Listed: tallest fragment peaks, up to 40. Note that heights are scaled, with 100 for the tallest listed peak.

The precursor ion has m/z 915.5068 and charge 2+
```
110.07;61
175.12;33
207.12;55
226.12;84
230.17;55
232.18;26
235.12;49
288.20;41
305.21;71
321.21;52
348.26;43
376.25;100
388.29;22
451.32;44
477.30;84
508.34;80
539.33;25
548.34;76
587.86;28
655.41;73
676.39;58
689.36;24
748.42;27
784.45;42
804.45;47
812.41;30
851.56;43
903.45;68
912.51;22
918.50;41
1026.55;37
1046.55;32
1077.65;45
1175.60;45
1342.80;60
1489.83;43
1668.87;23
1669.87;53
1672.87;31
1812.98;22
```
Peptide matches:
#1 (+304.21)-ATAQQNQEFGK(+304.21)	0.99
Mods: a TMTpro tag on the N-terminus and a TMTpro tag on K11
Molecular formula: C67[13C]14H130N18[15N]4O25
Share of listed intensity explained: 47%
Bond coverage: 10 of 10
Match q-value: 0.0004
Organism: Mus musculus
Precursor neutral mass: 1828.999 Da
Assignments: y1 (451.32) | y2 (508.34) | y3 (655.41) | y4 (784.45) | y5 (912.51) | y6 (1026.55) | b1 (376.25) | b2 (477.30) | b3 (548.34) | b4 (676.39) | b5 (804.45) | b6 (918.50) | b7 (1046.55) | b8 (1175.60) | a1 (348.26) | tag ion (305.21)

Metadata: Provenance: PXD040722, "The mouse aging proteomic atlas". The sample comes from Mus musculus. The enzyme used for digestion was trypsin. MS used: Orbitrap Fusion Lumos.